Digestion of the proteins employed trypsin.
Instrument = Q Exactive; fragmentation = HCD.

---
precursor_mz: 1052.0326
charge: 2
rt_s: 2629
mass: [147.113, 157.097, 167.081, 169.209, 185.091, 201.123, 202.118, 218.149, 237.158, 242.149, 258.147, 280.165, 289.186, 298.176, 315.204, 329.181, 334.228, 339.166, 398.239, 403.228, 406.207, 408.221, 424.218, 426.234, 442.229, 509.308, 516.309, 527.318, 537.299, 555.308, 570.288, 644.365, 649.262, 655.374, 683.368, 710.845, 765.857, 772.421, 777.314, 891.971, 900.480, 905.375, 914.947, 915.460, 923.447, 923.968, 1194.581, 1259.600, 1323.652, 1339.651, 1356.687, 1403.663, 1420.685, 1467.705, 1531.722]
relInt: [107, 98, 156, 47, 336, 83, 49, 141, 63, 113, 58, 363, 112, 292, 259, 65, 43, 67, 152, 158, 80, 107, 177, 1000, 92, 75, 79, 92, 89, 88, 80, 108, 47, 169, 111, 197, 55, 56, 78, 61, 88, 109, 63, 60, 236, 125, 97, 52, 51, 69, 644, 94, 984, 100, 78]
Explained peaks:
147.113 → y1
218.149 → y2
289.186 → y3
403.228 → y4
516.309 → y5
644.365 → y6
772.421 → y7
900.480 → y8
1194.581 → y10
1323.652 → y11
1420.685 → y12
710.845 → y12^2
923.447 → y16^2
258.147 → b3
442.229 → b5
555.308 → b6
683.368 → b7
201.123 → y2-NH3
1356.687 → y12-CH4SO
1403.663 → y12-NH3
1531.722 → y13-NH3
765.857 → y13-H2O^2
914.947 → y16-NH3^2
424.218 → b5-H2O
537.299 → b6-H2O
527.318 → a6
655.374 → a7
157.097 → int PS-CO
167.081 → int PS-H2O
185.091 → int PS
242.149 → int LQ
280.165 → int IPS-H2O
298.176 → int IPS
329.181 → int SLQ
426.234 → int PSLQ
649.262 → int PEFM[Oxidation]Q
Likeliest peptide: SGIPSLQPEFM[Oxidation]QQQLNAAK (high)
Formula: C91H147N25O30S
Calculated monoisotopic mass: 2102.0466 Da
Share of listed intensity explained: 80%
Cleavages seen: 14 of 18
Observed mass: 2102.051 Da
Order not shown by the fragments: S1-I3, P4-S5, F10-M11